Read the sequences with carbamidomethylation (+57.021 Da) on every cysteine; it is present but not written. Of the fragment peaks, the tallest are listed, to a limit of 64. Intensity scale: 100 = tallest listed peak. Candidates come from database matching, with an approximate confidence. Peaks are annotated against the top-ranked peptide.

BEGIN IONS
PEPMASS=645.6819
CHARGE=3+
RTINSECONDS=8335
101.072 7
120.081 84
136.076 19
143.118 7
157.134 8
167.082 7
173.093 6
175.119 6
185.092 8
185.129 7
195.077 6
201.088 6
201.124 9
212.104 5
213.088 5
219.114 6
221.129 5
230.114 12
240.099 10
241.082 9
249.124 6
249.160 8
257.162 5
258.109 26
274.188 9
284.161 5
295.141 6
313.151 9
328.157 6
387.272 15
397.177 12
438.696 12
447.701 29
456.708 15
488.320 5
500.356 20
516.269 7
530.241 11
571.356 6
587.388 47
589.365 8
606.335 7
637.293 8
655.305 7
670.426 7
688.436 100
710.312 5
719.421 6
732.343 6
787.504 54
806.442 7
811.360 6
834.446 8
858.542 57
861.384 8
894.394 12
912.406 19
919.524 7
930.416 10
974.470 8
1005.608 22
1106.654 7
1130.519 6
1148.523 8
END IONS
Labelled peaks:
101.072 a1+
120.081 immonium F
167.082 internal-PS-H2O
185.092 internal-PS
201.124 internal-VT
219.114 internal-FA
221.129 internal-TF-CO
230.114 a2+
240.099 b2-H2O+
241.082 b2-NH3+
249.124 internal-TF
257.162 y2-NH3+
258.109 b2+
274.188 y2+
295.141 internal-PSQ-H2O
313.151 internal-PSQ
387.272 y3+
500.356 y4+
587.388 y5+
670.426 y6-H2O+
688.436 y6+
710.312 b7-H2O+
787.504 y7+
811.360 b8-H2O+
858.542 y8+
912.406 b9-H2O+
930.416 b9+
1005.608 y9+
1106.654 y10+
1130.519 b11-H2O+
1148.523 b11+
Top hit: QEPSQGTTTFAVTSILRV (prob. 0.99)
PTMs: none; Chemical formula: C84H139N23O29; Monoisotopic mass: 1934.0109 Da; Explained intensity: 68%; Backbone bonds with an ion: 10 of 17; Source protein: Immunoglobulin heavy constant alpha 1 (IGHA1, P01876); Protein positions: 283-300; Protein's organism: Homo sapiens; Measured neutral mass: 1934.024 Da; Residues whose order the peaks leave open: Q1-E2, P3-T8, R17-V18

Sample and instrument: Origin (species): Homo sapiens. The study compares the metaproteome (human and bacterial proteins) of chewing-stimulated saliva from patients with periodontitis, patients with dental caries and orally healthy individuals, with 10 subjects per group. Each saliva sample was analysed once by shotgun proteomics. Conditions of this sample: material: stimulated saliva; extract: LysC and trypsin digest; method: nano-LC C18 reversed phase, Q Exactive HF, top12 DDA HCD. Which fragmentation method? HCD.